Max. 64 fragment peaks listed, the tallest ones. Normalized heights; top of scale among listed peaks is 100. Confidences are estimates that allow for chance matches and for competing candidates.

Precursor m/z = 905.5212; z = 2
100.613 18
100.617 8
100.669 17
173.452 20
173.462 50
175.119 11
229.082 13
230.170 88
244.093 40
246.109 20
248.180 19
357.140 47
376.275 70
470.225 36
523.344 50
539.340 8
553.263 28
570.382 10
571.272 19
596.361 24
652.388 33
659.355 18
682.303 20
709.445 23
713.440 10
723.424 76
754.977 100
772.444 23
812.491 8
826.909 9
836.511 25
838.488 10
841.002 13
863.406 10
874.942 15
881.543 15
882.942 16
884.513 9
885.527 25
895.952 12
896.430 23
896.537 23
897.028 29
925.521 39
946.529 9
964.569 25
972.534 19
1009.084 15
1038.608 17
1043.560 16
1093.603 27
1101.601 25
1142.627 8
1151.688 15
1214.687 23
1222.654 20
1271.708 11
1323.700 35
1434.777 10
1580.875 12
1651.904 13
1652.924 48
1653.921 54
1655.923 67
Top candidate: (ac)-SGDK(tmt)LLSELGYK(tmt) (99%)
Modifications: acetylation on the N-terminus, a TMT 6/10/11-plex tag on K4 and a TMT 6/10/11-plex tag on K12 | Theoretical neutral mass: 1809.0290 Da | Error: -0.6 ppm | Matched intensity: 33% | Protein: Testis-specific serine/threonine-protein kinase 6 (TSSK6, Q9BXA6) | Organism: Homo sapiens | Precursor neutral mass: 1809.028 Da | Order taken from the database: none
Assigned peaks:
100.613 18 ?
100.617 8 ?
100.669 17 ?
173.452 20 ?
173.462 50 ?
175.119 11 ?
229.082 13 ?
230.170 88 whole tag
244.093 40 ?
246.109 20 ?
248.180 19 ?
357.140 47 ?
376.275 70 y1
470.225 36 ?
523.344 50 ?
539.340 8 y2
553.263 28 ?
570.382 10 ?
571.272 19 ?
596.361 24 y3
652.388 33 ?
659.355 18 b4
682.303 20 ?
709.445 23 y4
713.440 10 ?
723.424 76 ?
754.977 100 y9(2+)
772.444 23 b5
812.491 8 y10(2+)
826.909 9 ?
836.511 25 ?
838.488 10 y5
841.002 13 y11(2+)
863.406 10 ?
874.942 15 ?
881.543 15 ?
882.942 16 ?
884.513 9 ?
885.527 25 b6
895.952 12 ?
896.430 23 ?
896.537 23 ?
897.028 29 ?
925.521 39 y6
946.529 9 ?
964.569 25 ?
972.534 19 ?
1009.084 15 ?
1038.608 17 y7
1043.560 16 ?
1093.603 27 ?
1101.601 25 b8
1142.627 8 ?
1151.688 15 y8
1214.687 23 b9
1222.654 20 ?
1271.708 11 b10
1323.700 35 ?
1434.777 10 b11
1580.875 12 ?
1651.904 13 ?
1652.924 48 ?
1653.921 54 ?
1655.923 67 ?

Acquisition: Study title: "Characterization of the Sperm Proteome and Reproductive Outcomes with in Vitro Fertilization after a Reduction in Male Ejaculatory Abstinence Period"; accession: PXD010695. Organism of origin: Homo sapiens. Sample conditions: material: sperm from semen; clinical group: normal. The peptides come from proteins digested with trypsin. Precursors were fragmented using HCD; instrument: Orbitrap Fusion.